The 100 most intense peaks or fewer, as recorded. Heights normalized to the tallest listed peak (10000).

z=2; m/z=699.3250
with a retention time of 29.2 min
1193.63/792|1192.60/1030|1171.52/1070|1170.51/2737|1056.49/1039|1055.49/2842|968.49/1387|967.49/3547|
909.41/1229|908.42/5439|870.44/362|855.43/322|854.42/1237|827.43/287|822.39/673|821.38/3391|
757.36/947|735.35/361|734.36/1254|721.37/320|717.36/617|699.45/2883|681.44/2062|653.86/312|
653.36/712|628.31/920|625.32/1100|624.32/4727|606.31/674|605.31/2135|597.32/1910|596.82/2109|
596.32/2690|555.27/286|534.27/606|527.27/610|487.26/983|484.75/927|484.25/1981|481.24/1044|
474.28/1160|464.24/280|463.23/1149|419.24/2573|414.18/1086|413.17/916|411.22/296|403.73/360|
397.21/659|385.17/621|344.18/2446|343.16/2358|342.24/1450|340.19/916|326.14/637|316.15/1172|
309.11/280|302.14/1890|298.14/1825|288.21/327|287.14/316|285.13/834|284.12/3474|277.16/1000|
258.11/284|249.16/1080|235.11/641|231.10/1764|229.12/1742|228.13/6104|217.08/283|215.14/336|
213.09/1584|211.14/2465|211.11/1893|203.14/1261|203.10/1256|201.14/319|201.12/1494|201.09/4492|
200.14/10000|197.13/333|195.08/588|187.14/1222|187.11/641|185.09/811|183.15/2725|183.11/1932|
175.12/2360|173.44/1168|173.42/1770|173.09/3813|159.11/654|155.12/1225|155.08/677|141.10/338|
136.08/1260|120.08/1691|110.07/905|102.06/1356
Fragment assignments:
m/z 175.12: y1
m/z 288.21: y2
m/z 419.24: y3
m/z 534.27: y4
m/z 605.31: y5
m/z 734.36: y6
m/z 821.38: y7
m/z 908.42: y8
m/z 1055.49: y9
m/z 1170.51: y10
m/z 228.13: b2
m/z 343.16: b3
m/z 211.11: b2-NH3
m/z 326.14: b3-NH3
m/z 200.14: a2
m/z 102.06: imm(E)
m/z 120.08: imm(F)
m/z 201.14: a2+i
m/z 606.31: y5+i
m/z 909.41: y8+i
m/z 1056.49: y9+i
m/z 1171.52: y10+i
Best candidate: NLDFSSEADMIR [99%]
Chemical formula: C58H92N16O22S; Bond coverage: 10 of 11; Order not fixed by the main ion series: N1-L2

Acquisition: The sample was prepared from Arabidopsis thaliana. Sample conditions: strain: T87 cell line; material: cultured cells; genotype: stably expressing 3xFLAG-10xHis-NRPE1 and GFP; extract: anti-FLAG affinity purified Pol V complex; medium: JPL3 medium. Protease used: trypsin. How were the spectra acquired? On Q Exactive, using HCD.